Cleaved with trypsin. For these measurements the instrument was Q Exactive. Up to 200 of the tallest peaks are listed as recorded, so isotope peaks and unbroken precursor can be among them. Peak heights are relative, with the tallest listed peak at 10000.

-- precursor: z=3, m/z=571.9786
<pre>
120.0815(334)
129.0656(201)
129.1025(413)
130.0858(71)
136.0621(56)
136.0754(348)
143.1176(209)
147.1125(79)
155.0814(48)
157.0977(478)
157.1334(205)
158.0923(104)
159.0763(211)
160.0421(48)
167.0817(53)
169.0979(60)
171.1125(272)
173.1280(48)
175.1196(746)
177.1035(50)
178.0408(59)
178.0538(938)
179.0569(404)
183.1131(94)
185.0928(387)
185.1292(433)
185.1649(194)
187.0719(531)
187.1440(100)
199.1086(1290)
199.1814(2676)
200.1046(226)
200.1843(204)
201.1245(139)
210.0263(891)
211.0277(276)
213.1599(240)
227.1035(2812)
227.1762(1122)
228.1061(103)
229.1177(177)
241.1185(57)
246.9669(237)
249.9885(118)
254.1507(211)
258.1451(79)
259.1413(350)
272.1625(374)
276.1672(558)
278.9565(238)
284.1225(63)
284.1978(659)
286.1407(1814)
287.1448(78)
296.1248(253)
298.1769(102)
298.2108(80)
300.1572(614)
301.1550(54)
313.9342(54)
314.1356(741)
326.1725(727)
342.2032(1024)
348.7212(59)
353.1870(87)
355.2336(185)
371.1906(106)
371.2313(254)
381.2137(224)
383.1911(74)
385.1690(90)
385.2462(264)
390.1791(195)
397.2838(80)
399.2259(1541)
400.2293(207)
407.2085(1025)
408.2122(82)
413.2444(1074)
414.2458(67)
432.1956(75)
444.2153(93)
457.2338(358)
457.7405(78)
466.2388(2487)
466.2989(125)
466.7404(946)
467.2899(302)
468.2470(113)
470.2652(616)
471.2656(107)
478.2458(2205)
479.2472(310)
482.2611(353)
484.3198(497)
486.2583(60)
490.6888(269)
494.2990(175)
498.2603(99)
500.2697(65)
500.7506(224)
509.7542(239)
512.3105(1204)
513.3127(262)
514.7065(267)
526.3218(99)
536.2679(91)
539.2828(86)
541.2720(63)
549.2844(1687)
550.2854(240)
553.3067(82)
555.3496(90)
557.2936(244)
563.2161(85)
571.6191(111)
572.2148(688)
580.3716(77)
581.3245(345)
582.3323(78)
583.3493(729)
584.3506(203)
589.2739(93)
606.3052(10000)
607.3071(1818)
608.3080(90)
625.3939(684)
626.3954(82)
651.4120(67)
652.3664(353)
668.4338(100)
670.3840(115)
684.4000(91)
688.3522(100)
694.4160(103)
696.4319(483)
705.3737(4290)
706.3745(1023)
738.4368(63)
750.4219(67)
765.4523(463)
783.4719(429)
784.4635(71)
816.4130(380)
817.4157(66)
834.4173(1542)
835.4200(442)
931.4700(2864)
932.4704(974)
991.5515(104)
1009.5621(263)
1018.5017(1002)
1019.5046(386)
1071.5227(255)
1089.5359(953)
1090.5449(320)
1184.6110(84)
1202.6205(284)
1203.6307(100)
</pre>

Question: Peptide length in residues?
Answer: Residue count: 17.

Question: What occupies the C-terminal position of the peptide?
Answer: That is arginine (R).

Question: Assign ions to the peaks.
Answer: 175.1196: y1 | 276.1672: y2 | 407.2085: y3 | 478.2458: y4 | 549.2844: y5 | 606.3052: y6 | 705.3737: y7 | 353.1870: y7^2+ | 834.4173: y8 | 931.4700: y9 | 466.2388: y9^2+ | 1018.5017: y10 | 509.7542: y10^2+ | 1089.5359: y11 | 1202.6205: y12 | 227.1762: b2 | 342.2032: b3 | 413.2444: b4 | 512.3105: b5 | 625.3939: b6 | 696.4319: b7 | 1009.5621: b10 | 158.0923: y1-NH3 | 259.1413: y2-NH3 | 390.1791: y3-NH3 | 589.2739: y6-NH3 | 688.3522: y7-NH3 | 816.4130: y8-H2O | 457.2338: y9-H2O^2+ | 500.7506: y10-H2O^2+ | 1071.5227: y11-H2O | 536.2679: y11-H2O^2+ | 1184.6110: y12-H2O | 494.2990: b5-H2O | 765.4523: b8-H2O | 991.5515: b10-H2O | 199.1814: a2 | 385.2462: a4 | 668.4338: a7 | 129.0656: internal GA | 129.1025: internal VG-CO | 143.1176: internal AV-CO | 157.0977: internal VG | 157.1334: internal LA-CO | 159.0763: internal AS | 167.0817: internal SP-H2O | 171.1125: internal AV | 185.0928: internal SP | 185.1292: internal LA | 185.1649: internal VL-CO | 187.0719: internal DA | 199.1086: internal PE-CO | 200.1046: internal GAA | 201.1245: internal LD-CO | 213.1599: internal VL | 227.1035: internal PE | 229.1177: internal LD | 254.1507: internal LAS-H2O | 272.1625: internal LAS | 284.1978: internal AVL | 286.1407: internal DAV | 296.1248: internal SPE-H2O | 300.1572: internal LDA | 314.1356: internal SPE | 326.1725: internal PEV | 355.2336: internal AVLA | 371.2313: internal VLAS | 383.1911: internal PEVG | 399.2259: internal LDAV | 200.1843: a2 iso1 | 228.1061: internal PE iso1 | 287.1448: internal DAV iso1 | 400.2293: internal LDAV iso1 | 408.2122: y3 iso1 | 414.2458: b4 iso1 | 466.7404: y9^2+ iso1 | 479.2472: y4 iso1 | 513.3127: b5 iso1 | 550.2854: y5 iso1 | 607.3071: y6 iso1 | 608.3080: y6 iso2 | 626.3954: b6 iso1 | 706.3745: y7 iso1 | 817.4157: y8-H2O iso1 | 835.4200: y8 iso1 | 932.4704: y9 iso1 | 1019.5046: y10 iso1 | 1090.5449: y11 iso1 | 1203.6307: y12 iso1

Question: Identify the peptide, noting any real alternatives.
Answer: LLDAVLASPEVGAAMTR, 99%